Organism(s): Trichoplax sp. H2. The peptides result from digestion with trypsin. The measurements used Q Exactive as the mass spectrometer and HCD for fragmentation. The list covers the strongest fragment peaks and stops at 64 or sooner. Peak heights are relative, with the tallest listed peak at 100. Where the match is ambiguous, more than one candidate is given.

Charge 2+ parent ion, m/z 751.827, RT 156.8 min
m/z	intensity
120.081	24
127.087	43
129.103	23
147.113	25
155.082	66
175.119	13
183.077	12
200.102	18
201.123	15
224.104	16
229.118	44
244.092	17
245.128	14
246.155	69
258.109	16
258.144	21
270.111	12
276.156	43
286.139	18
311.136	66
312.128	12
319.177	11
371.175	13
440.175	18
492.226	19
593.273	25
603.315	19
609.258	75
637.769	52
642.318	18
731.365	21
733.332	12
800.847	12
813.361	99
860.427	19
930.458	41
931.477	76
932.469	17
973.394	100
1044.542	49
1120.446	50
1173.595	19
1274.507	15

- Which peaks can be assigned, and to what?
  147.113 [y1 +K], 276.156 [y2 +E], 492.226 [y4 +SE], 593.273 [y5 +T], 813.361 [y7 +GY], 973.394 [y8 +C[Carbamidomethyl]], 1120.446 [y9 +F], 609.258 [y10 2+ +P], 637.769 [y11 2+ +G], 229.118 [b2 +LD], 286.139 [b3 +G], 129.103 [y1-H2O], 201.123 [a2], 258.144 [a3], 127.087 [internal GP-CO], 155.082 [internal GP], 245.128 [internal PF], 120.081 [imm(F)]

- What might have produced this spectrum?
  LDGPFC[Carbamidomethyl]GYTSEEK
P(correct): 99%

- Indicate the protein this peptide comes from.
  Nucleoside phosphorylase domain-containing protein (TRIADDRAFT_31186, B3S8H0, Trichoplax adhaerens), residues 204 to 216.

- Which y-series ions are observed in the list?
  y1, y2, y4, y5, y7, y8, y9, y10 and y11.

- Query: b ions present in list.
  b2 and b3.

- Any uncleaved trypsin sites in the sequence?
  None.